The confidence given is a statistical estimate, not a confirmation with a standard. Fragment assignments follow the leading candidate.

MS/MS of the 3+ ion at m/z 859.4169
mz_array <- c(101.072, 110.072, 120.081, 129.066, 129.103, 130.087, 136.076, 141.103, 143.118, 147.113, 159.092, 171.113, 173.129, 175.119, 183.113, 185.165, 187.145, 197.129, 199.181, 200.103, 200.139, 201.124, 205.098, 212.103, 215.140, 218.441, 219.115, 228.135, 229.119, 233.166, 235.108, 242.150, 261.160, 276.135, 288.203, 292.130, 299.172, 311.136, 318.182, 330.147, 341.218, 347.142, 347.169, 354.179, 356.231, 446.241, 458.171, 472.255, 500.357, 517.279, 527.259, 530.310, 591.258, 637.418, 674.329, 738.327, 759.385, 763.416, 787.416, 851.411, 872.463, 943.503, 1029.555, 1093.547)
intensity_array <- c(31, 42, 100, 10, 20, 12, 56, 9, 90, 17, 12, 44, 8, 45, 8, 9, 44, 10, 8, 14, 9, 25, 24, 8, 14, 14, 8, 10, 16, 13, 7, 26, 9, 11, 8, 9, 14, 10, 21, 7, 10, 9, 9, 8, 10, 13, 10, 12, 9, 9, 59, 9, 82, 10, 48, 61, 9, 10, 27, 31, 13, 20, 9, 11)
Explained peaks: 175.12 -> y1 +R, 347.17 -> y3 +GD, 591.26 -> y5 +PM[Oxidation], 738.33 -> y6 +F, 851.41 -> y7 +I, 205.10 -> b2 +FG, 318.18 -> b3 +I, 446.24 -> b4 +Q, 517.28 -> b5 +A, 1093.55 -> b10, 527.26 -> y5-CH4SO, 674.33 -> y6-CH4SO, 787.42 -> y7-CH4SO, 1029.56 -> y8-CH4SO, 299.17 -> internal GIQ, 347.14 -> internal AQM[Oxidation], 101.07 -> immonium Q, 120.08 -> immonium F
Candidate peptides:
1. FGIQAQM[Oxidation]VTTDFQK[GG]IFPM[Oxidation]GDR (99%)
PTMs: oxidation on M7, a diglycine remnant of ubiquitin on K14 and oxidation on M18 | Formula: C113H174N30O35S2 | Calculated mass: 2575.2199 Da | Mass error: +3.5 ppm | Bonds covered: 10 of 20 | Organism: Homo sapiens | Neutral mass: 2575.229 Da | Order taken from the database: F1-G2, Q6-T10, D11-K14, P17-M18, G19-D20

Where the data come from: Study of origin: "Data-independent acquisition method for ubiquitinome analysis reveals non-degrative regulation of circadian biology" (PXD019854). Taxonomy: Homo sapiens. Sample conditions: strain: U2OS; material: cells; treatment: MG132 (proteasome inhibitor); dose: 10 µM; time: 4 h; medium: DMEM with 10% fetal bovine serum; extract: diGly (K-ε-GG) antibody enrichment; fraction: pool P2. Protein cleavage by trypsin. Fragmentation by HCD; spectra measured on Q Exactive.